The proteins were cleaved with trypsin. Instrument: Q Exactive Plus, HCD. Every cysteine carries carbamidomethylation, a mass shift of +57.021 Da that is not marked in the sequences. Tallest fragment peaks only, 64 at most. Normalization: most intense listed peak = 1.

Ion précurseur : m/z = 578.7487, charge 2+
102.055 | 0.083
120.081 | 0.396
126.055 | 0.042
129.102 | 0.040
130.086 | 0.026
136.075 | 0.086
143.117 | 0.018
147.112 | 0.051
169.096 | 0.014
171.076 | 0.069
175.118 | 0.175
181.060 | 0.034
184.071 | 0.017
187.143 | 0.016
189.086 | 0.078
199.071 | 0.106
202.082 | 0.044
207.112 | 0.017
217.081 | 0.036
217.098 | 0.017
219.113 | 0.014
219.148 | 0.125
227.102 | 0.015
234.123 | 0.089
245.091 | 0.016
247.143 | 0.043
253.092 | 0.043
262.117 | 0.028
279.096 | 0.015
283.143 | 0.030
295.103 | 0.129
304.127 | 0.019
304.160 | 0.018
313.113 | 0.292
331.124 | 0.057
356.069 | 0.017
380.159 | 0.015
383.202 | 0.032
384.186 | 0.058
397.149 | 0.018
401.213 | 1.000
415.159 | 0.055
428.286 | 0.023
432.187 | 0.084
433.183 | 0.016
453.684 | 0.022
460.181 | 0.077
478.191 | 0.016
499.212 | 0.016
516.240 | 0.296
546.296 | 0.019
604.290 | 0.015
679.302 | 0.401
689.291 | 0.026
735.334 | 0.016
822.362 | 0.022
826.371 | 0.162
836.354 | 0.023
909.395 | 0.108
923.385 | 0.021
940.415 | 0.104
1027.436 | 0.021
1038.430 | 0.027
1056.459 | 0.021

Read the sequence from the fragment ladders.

Taking the precursor at m/z 578.7487 with its charge of 2+, we get a neutral mass of 1155.483 Da.

y-ion series, C-terminus onward, starting at 19.018 (water plus a proton):
y1 175.118: +156.100 = R
y2 304.160: +129.042 = E
y3 401.213: +97.053 = P
y4 516.240: +115.027 = D
y5 679.302: +163.062 = Y
y6 826.371: +147.069 = F
y7 940.415: +114.044 = N
y8 1027.436: +87.021 = S
From: last y ion; to: whole peptide (MH+); difference: 129.05 = E

b ladder, read from the N-terminal end, beginning with a proton (1.007):
b2 217.081: +216.074 = perhaps D + T, or E + S (order unknown)
b3 331.124: +114.043 = N
b4 478.191: +147.067 = F

ESNFYDPER matches; calculated mass 1155.483 Da.

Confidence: very strong
Identified fragments:
a1: 102.06
immonium F: 120.08
immonium Y: 136.08
y1: 175.12
SN-H2O internal: 184.07
a2: 189.09
b2-H2O: 199.07
SN internal: 202.08
b2: 217.08
PE internal: 227.10
NF-CO internal: 234.12
NF internal: 262.12
YD internal: 279.10
y2: 304.16
b3-H2O: 313.11
b3: 331.12
y3-H2O: 383.20
y3-NH3: 384.19
y3: 401.21
b4-H2O: 460.18
b4: 478.19
y4-NH3: 499.21
y4: 516.24
y5: 679.30
y6: 826.37
y7-NH3: 923.39
y7: 940.42
y8: 1027.44